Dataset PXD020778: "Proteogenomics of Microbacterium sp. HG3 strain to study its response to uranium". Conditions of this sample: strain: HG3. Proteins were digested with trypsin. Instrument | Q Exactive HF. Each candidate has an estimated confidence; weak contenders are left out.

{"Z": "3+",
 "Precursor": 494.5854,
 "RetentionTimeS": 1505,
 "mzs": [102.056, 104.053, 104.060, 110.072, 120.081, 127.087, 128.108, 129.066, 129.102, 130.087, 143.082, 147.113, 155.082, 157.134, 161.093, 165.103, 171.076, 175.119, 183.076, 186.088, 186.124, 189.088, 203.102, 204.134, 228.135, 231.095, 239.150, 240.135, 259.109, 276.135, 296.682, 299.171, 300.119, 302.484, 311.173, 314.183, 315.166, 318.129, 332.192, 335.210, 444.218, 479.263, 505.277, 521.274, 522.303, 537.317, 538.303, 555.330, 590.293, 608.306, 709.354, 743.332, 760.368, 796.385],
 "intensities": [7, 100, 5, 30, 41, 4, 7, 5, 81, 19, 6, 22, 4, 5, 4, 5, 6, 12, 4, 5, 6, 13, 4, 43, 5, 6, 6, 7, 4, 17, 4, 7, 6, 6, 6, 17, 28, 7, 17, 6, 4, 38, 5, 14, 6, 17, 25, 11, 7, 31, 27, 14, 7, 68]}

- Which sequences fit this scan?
  QKLNAMSTEFQGK 0.99

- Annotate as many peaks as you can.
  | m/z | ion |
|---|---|
| 102.056 | imm(E) |
| 104.053 | imm(M) |
| 120.081 | imm(F) |
| 129.102 | y1-18 |
| 130.087 | y1-17 |
| 147.113 | y1 |
| 161.093 | internal ST-28 |
| 171.076 | internal ST-18 |
| 186.088 | internal NA |
| 186.124 | y2-18 |
| 189.088 | internal ST |
| 204.134 | y2 |
| 228.135 | internal LN |
| 239.150 | b2-18 |
| 240.135 | y4(2+) |
| 276.135 | internal FQ |
| 299.171 | internal LNA |
| 300.119 | internal STE-18 |
| 314.183 | y3-18 |
| 315.166 | y3-17 |
| 318.129 | internal STE |
| 332.192 | y3 |
| 479.263 | y4 |
| 537.317 | b5-18 |
| 538.303 | b5-17 |
| 555.330 | b5 |
| 590.293 | y5-18 |
| 608.306 | y5 |
| 709.354 | y6 |
| 796.385 | y7 |